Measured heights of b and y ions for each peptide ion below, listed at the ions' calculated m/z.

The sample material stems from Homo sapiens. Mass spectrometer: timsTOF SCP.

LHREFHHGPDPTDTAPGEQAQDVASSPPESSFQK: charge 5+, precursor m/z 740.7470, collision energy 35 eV
460.230 80 y8++
503.746 100 y9++
822.399 41 y7+
856.400 73 b15++
933.438 54 b17++
1093.516 51 y10+
1226.581 24 b10+

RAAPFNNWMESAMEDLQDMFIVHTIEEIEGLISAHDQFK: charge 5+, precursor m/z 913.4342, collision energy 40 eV
299.183 72 b3+
329.177 56 b6++
386.198 31 b7++
396.235 23 b4+
422.240 55 y3+
473.243 32 y8++
479.238 100 b8++
543.304 39 b5+
544.758 53 b9++
558.296 45 y10++
609.280 25 b10++
622.817 55 y11++
652.796 39 b11++
657.347 13 b6+
674.326 18 y5+
688.314 7 b12++
745.363 23 y6+
753.834 44 b13++
771.390 91 b7+
818.356 34 b14++
832.395 37 y7+
875.869 43 b15++
915.468 30 y16++
932.411 31 b16++
945.479 24 y8+
957.469 49 b8+
1033.531 34 y18++
1088.509 18 b9+
1115.584 40 y10+
1163.608 31 y20++
1217.552 13 b10+
1244.627 16 y11+
1286.641 31 y22++
1304.584 13 b11+
1375.621 8 b12+

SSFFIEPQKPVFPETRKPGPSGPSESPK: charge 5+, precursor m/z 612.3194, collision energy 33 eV
443.219 49 y9++
711.335 54 b6+
788.378 47 y8+
825.926 100 y16++
899.460 54 y17++
948.994 67 y18++
997.521 24 y19++

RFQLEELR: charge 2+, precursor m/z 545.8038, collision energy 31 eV
288.203 100 y2+
417.246 55 y3+
432.235 60 b3+
545.319 36 b4+
546.288 31 y4+
659.372 33 y5+
674.362 37 b5+
787.431 32 y6+
803.405 24 b6+
916.489 26 b7+
934.499 16 y7+

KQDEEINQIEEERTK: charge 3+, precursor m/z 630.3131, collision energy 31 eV
396.198 55 y6++
404.262 31 y3+
429.204 56 b7++
452.740 54 y7++
493.233 43 b8++
501.230 50 b4+
516.770 48 y8++
533.304 30 y4+
573.791 49 y9++
630.273 69 b5+
630.333 56 y10++
662.347 24 y5+
743.339 34 b12++
743.357 54 b6+
759.376 43 y12++
791.389 100 y6+
816.889 41 y13++
821.389 19 b13++
857.400 43 b7+
871.913 42 b14++
880.919 33 y14++
904.473 42 y7+
985.458 55 b8+
1032.532 27 y8+
1146.575 14 y9+
1485.670 19 b12+

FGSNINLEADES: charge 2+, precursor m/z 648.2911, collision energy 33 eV
205.097 61 b2+
292.129 80 b3+
350.119 35 y3+
406.172 73 b4+
421.157 37 y4+
519.256 63 b5+
550.199 62 y5+
633.299 63 b6+
663.283 100 y6+
746.383 38 b7+
777.326 44 y7+
875.426 37 b8+
946.463 50 b9+
1061.490 71 b10+

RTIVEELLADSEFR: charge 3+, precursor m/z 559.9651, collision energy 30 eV
322.187 55 y2+
371.240 100 b3+
451.230 69 y3+
470.309 38 b4+
538.262 77 y4+
599.351 60 b5+
653.289 49 y5+
654.328 49 y11++
724.326 79 y6+
728.394 83 b6+
837.410 49 y7+
841.478 56 b7+
954.562 38 b8+
1025.599 7 b9+
1079.537 43 y9+

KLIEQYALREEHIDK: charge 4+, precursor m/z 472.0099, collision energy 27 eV
262.140 75 y2+
355.270 55 b3+
375.224 82 y3+
484.313 81 b4+
520.280 100 y8++
555.799 25 y9++
612.372 78 b5+
637.330 99 y10++
687.375 95 b11++
701.360 87 y11++
765.881 51 y12++
775.435 79 b6+

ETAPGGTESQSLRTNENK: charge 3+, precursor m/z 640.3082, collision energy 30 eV
481.257 42 y8++
732.358 48 y13++
760.869 35 y14++
761.390 37 y6+
765.363 38 b15++
809.395 100 y15++
844.914 83 y16++
886.906 26 b17++
895.437 47 y17++
961.506 22 y8+

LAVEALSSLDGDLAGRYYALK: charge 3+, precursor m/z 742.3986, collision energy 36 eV
284.197 53 b3+
331.234 46 y3+
413.239 48 b4+
484.277 63 b5+
494.297 45 y4+
585.319 71 y10++
597.361 5 b6+
613.830 75 y11++
657.361 38 y5+
671.344 43 y12++
684.393 24 b7+
727.886 92 y13++
771.402 34 y14++
813.462 54 y6+
814.918 100 y15++
870.483 21 y7+
871.460 53 y16++
906.978 100 y17++
941.520 32 y8+
971.499 58 y18++
1021.034 71 y19++
1054.604 23 y9+
1056.552 63 y20++
1056.557 58 b11+
1169.631 22 y10+
1226.653 21 y11+
1341.680 29 y12+
1454.764 11 y13+

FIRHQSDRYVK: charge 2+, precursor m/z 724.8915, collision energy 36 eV
417.261 83 b3+
565.346 63 y4+
767.405 85 y6+
769.410 100 b6+
884.437 87 b7+
1032.522 52 y8+

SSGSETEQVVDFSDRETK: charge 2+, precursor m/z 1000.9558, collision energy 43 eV
248.160 82 y2+
533.304 100 y4+
678.258 76 b7+
735.363 49 y6+
997.458 49 y8+
1323.654 27 y11+

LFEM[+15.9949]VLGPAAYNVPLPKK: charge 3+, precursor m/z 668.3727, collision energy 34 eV
261.160 40 b2+
372.261 37 y3+
390.202 44 b3+
485.345 33 y4+
515.308 35 y9++
537.238 28 b4+
582.397 100 y5+
599.353 29 y11++
627.864 29 y12++
636.306 34 b5+
681.466 25 y6+
684.406 29 y13++
749.390 24 b6+
795.509 17 y7+
806.412 23 b7+
807.458 33 y15++
903.464 12 b8+
945.513 23 y17++
958.572 18 y8+
974.502 24 b9+
1029.609 11 y9+
1045.539 21 b10+
1100.646 11 y10+
1197.699 22 y11+
1254.720 14 y12+
1322.645 13 b12+
1367.805 11 y13+

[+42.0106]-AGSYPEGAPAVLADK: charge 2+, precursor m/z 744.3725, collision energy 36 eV
258.108 71 b3+
262.140 100 y2+
518.225 71 b5+
545.329 73 y5+
647.267 83 b6+
713.419 48 y7+
784.456 67 y8+
841.478 86 y9+
970.520 71 y10+
1067.573 65 y11+